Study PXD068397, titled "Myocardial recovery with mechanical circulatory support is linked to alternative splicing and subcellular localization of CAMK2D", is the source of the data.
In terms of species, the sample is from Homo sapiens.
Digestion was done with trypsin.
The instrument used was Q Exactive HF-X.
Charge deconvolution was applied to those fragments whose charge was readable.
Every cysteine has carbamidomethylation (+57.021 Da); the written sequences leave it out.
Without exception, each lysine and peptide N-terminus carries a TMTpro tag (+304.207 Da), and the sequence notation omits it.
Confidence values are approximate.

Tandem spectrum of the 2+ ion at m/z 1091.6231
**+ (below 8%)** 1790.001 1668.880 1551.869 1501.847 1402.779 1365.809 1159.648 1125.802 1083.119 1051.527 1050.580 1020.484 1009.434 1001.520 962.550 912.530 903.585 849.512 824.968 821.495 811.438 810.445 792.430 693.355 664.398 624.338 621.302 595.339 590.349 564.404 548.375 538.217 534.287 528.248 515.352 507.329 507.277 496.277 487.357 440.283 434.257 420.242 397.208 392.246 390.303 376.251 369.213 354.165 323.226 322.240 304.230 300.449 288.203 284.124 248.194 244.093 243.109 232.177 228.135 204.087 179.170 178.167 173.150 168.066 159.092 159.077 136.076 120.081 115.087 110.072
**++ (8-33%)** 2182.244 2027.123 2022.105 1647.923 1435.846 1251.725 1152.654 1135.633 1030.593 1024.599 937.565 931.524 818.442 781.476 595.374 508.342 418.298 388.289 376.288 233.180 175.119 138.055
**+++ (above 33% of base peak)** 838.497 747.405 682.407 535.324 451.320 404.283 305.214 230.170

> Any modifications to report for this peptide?
Yes, it carries deamidation on N4.

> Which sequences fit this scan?
VMPN[Deamidated]AIVQSVGVSSGK, 0.99

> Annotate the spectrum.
{"228.14": "VQ internal", "284.12": "PN[Deamidated]A internal", "305.21": "intact tag", "376.29": "a1", "397.21": "PN[Deamidated]AI internal", "404.28": "b1", "451.32": "y1", "496.28": "PN[Deamidated]AIV internal", "507.33": "a2", "508.34": "y2", "535.32": "b2", "595.37": "y3", "624.34": "PN[Deamidated]AIVQ internal", "664.40": "y4-H2O", "682.41": "y4", "747.41": "b4", "781.48": "y5", "818.44": "b5", "838.50": "y6", "931.52": "b6", "937.57": "y7", "1024.60": "y8", "1030.59": "b7", "1083.12": "precursor-NH3(2+)", "1135.63": "y9-NH3", "1152.65": "y9", "1251.73": "y10", "1435.85": "y12", "1647.92": "y14", "2182.24": "precursor"}

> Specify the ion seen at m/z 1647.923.
mz=1647.923; ion=y14; description=the last 14 residues (PNAIVQSVGVSSGK), charge 1+

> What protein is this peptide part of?
Apoptosis-inducing factor 1, mitochondrial (AIFM1, O95831), residues 363 to 378.

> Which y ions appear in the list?
y1, y2, y3, y4, y5, y6, y7, y8, y9, y10, y12 and y14.

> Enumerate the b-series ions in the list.
b1, b2, b4, b5, b6 and b7.